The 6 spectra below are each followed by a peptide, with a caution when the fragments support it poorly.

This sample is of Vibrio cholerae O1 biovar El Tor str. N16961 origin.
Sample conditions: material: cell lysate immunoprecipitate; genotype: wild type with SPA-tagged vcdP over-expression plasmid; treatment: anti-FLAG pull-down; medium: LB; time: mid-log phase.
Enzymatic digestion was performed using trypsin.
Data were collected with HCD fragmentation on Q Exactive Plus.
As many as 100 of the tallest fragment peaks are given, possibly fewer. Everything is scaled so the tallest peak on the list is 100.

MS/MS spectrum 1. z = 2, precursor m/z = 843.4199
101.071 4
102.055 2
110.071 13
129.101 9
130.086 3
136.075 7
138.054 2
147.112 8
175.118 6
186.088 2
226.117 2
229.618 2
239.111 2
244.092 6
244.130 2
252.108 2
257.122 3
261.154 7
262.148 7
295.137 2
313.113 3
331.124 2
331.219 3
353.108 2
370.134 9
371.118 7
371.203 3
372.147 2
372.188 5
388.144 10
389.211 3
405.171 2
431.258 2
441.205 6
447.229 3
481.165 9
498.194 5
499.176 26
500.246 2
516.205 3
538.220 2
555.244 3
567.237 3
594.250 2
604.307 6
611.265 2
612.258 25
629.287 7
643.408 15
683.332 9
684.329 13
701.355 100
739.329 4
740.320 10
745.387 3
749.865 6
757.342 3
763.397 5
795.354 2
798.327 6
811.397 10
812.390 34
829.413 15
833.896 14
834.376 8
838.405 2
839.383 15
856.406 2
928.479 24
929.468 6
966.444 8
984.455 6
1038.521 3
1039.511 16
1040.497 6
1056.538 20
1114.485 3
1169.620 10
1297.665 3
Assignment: QGSDQLQVQPSQQNK selected as M+1
Estimated confidence: 99%
Mods: none
Elemental formula: C68H113N23O27
Bond coverage: 11 of 14
From protein: Protein translocase subunit SecD (secD-2, A0A0H3AEZ8)
Species: Vibrio cholerae
Residues whose order the peaks leave open: Q1-G2, S3-D4, S11-Q12
Fragment assignments: a1+ = 101.071 | y1-H2O+ = 129.101 | y1-NH3+ = 130.086 | y1+ = 147.112 | b2+ = 186.088 | QP internal = 226.117 | DQ internal = 244.092 | y2-NH3+ = 244.130 | QQ internal = 257.122 | y2+ = 261.154 | SDQ-H2O internal = 313.113 | SDQ internal = 331.124 | b4-H2O+ = 370.134 | b4-NH3+ = 371.118 | y3-H2O+ = 371.203 | y3-NH3+ = 372.188 | b4+ = 388.144 | y3+ = 389.211 | QPSQ internal = 441.205 | b5-H2O+ = 498.194 | b5-NH3+ = 499.176 | y4-NH3+ = 500.246 | b5+ = 516.205 | y5+ = 604.307 | b6-H2O+ = 611.265 | b6-NH3+ = 612.258 | b6+ = 629.287 | y6-H2O+ = 683.332 | y6-NH3+ = 684.329 | y6+ = 701.355 | b7-H2O+ = 739.329 | b7-NH3+ = 740.320 | b7+ = 757.342 | y7-H2O+ = 811.397 | y7-NH3+ = 812.390 | y7+ = 829.413 | prec-H2O++ = 833.896 | b8-H2O+ = 838.405 | b8-NH3+ = 839.383 | b8+ = 856.406 | y8+ = 928.479 | b9-H2O+ = 966.444 | b9+ = 984.455 | y9-H2O+ = 1038.521 | y9-NH3+ = 1039.511 | y9+ = 1056.538 | y10+ = 1169.620 | y11+ = 1297.665

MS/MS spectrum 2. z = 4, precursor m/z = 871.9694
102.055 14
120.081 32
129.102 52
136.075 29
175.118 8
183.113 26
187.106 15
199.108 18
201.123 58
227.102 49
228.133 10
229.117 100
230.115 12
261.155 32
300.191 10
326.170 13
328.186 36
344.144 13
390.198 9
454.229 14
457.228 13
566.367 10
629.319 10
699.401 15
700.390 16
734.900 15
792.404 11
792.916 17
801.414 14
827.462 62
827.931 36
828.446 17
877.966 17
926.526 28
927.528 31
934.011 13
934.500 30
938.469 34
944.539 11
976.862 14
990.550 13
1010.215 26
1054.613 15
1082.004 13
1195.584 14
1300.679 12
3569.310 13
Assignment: LDVETGATVEFDKVLLVAN[Deamidated]GEDIKVGAPLVEGGK selected as M+1
Estimated confidence: 90%
Mods: deamidation on N19
Elemental formula: C155H255N37O53
Bond coverage: 13 of 33
From protein: Large ribosomal subunit protein bL21 (rplU, Q9KUT0)
Species: Vibrio cholerae
Residues whose order the peaks leave open: L1-D2, T5-V14, L16-V17, A18-N19, G20-I23, G26-A27, P28-V30, G32-K34
Fragment assignments: immonium E = 102.055 | immonium F = 120.081 | y1-H2O+ = 129.102 | y2-NH3+ = 187.106 | a2+ = 201.123 | VGA internal = 228.133 | b2+ = 229.117 | TGA internal = 230.115 | y3+ = 261.155 | a3+ = 300.191 | b3+ = 328.186 | DVE internal = 344.144 | y4+ = 390.198 | b4+ = 457.228 | y7+ = 699.401 | y15++ = 734.900 | y9+ = 827.462 | y17++ = 827.931 | y10+ = 926.526 | y10+ M+1 = 927.528 | y19++ = 934.011 | y20++ = 990.550 | y11+ = 1054.613

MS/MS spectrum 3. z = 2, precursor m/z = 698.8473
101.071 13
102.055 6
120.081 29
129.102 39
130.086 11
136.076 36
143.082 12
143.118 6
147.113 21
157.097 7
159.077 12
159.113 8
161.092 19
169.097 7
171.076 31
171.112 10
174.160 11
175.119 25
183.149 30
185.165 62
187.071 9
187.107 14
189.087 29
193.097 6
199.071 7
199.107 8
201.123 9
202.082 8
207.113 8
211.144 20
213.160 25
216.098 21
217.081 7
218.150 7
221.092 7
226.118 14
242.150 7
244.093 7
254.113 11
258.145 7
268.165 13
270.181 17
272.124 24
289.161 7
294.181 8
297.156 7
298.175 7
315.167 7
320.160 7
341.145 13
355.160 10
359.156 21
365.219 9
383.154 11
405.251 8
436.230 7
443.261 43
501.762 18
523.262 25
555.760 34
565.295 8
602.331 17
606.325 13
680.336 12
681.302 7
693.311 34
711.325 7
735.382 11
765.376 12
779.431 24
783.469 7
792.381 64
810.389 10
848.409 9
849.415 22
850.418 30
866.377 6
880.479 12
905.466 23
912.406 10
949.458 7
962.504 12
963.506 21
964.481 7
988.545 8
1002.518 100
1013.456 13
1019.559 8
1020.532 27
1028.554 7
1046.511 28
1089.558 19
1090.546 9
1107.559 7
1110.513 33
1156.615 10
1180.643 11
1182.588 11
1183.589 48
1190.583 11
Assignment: VSVPTM[Oxidation]EAAEAFK selected as M+1
Estimated confidence: 90%
Mods: oxidation on M6
Elemental formula: C61H98N14O21S
Bond coverage: 9 of 12
From protein: 4-hydroxy-3-methylbut-2-en-1-yl diphosphate synthase (flavodoxin) (ispG, Q9KTX1)
Species: Vibrio cholerae
Residues whose order the peaks leave open: V1-S2, E7-A8, A9-E10
Fragment assignments: immonium E = 102.055 | immonium F = 120.081 | y1-H2O+ = 129.102 | y1-NH3+ = 130.086 | y1+ = 147.113 | a2+ = 159.113 | b2-H2O+ = 169.097 | b2+ = 187.107 | b3-H2O+ = 268.165 | y2+ = 294.181 | y3+ = 365.219 | y10++ = 555.760 | y5+ = 565.295 | y7+ = 765.376 | y8-CH4SO+ = 848.409 | y8-CH4SO+ M+1 = 849.415 | y8+ = 912.406 | y9-CH4SO+ = 949.458 | y9+ = 1013.456 | y10-CH4SO+ = 1046.511 | y10+ = 1110.513

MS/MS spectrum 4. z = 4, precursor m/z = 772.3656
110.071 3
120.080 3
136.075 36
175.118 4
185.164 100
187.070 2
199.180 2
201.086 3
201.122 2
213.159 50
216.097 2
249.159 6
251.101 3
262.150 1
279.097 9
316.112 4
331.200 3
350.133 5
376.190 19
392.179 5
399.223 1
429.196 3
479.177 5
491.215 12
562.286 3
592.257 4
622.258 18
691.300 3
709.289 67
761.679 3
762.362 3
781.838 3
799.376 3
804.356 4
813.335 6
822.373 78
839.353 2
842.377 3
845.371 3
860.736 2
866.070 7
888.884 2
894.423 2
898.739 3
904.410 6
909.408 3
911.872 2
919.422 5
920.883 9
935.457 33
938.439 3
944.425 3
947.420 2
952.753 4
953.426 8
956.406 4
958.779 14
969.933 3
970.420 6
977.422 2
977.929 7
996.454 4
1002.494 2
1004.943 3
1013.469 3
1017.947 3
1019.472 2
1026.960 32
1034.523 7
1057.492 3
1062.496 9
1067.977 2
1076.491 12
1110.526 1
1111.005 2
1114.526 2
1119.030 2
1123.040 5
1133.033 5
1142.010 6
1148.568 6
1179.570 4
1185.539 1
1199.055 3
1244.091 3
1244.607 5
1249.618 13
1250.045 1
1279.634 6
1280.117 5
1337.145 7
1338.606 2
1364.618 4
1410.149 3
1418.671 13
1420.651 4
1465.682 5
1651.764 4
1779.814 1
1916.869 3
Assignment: not identified

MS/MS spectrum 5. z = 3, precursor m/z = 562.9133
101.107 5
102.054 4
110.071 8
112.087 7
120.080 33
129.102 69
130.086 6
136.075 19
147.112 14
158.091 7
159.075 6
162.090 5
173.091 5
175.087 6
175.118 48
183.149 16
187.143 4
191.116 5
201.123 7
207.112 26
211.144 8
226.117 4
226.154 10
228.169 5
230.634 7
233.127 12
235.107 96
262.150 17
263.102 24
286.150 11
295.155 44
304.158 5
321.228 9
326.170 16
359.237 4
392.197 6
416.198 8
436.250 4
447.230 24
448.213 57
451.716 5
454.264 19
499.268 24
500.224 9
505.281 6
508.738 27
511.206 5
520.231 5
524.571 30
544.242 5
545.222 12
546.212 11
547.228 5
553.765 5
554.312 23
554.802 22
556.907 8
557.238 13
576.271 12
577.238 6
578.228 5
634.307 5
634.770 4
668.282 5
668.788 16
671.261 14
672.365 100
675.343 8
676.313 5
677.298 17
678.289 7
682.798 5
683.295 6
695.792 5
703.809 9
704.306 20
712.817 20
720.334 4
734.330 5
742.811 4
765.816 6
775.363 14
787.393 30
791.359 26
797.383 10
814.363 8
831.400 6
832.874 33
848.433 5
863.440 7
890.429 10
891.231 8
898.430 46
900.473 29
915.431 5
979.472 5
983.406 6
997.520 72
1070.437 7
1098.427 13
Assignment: DFASIDNAPEERER + a potassium ion in place of a proton (+37.956 Da) (site open)
Estimated confidence: 90%
Fragment assignments: immonium E = 102.054 | immonium R-NH3 = 112.087 | immonium F = 120.080 | y1-NH3+ = 158.091 | y1+ = 175.118 | y3++ = 230.634 | a2+ = 235.107 | b2+ = 263.102 | y2-H2O+ = 286.150 | y4++ = 295.155 | y2+ = 304.158 | y8-NH3++ = 511.206 | prec-H2O+++ = 556.907 | prec-NH3+++ = 557.238 | y9++ = 577.238 | y11-H2O++ = 668.282 | y11-NH3++ = 668.788 | y11++ = 677.298 | y12-H2O++ = 703.809 | y12-NH3++ = 704.306 | y12++ = 712.817 | b10+ = 1098.427

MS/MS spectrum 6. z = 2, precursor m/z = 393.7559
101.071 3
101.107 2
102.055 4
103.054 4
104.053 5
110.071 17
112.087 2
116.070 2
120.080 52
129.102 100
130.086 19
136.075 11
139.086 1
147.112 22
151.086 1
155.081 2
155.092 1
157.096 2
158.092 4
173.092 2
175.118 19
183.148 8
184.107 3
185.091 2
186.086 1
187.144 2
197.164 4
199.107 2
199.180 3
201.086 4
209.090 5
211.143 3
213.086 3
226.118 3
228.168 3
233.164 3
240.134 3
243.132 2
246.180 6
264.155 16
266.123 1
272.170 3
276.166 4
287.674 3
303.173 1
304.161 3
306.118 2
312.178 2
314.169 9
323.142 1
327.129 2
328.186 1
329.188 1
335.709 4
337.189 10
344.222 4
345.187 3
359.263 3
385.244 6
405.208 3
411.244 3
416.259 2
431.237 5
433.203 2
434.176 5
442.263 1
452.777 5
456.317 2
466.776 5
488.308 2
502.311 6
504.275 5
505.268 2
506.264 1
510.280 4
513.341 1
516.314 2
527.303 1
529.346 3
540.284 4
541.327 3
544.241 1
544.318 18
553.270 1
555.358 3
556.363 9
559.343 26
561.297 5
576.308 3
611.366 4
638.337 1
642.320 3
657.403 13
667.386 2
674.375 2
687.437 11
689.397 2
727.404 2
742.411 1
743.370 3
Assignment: VKAELVK
Estimated confidence: 90%
Mods: none
Elemental formula: C36H67N9O10
Bond coverage: 6 of 6
Residues whose order the peaks leave open: none
Fragment assignments: immonium K = 101.107 | immonium E = 102.055 | y1-H2O+ = 129.102 | y1-NH3+ = 130.086 | y1+ = 147.112 | b2-NH3+ = 211.143 | b2+ = 228.168 | y2+ = 246.180 | y6-NH3++ = 335.709 | y6++ = 344.222 | y3+ = 359.263 | prec-NH3++ = 385.244 | y4+ = 488.308 | a5+ = 513.341 | b5+ = 541.327 | y5+ = 559.343 | y6+ = 687.437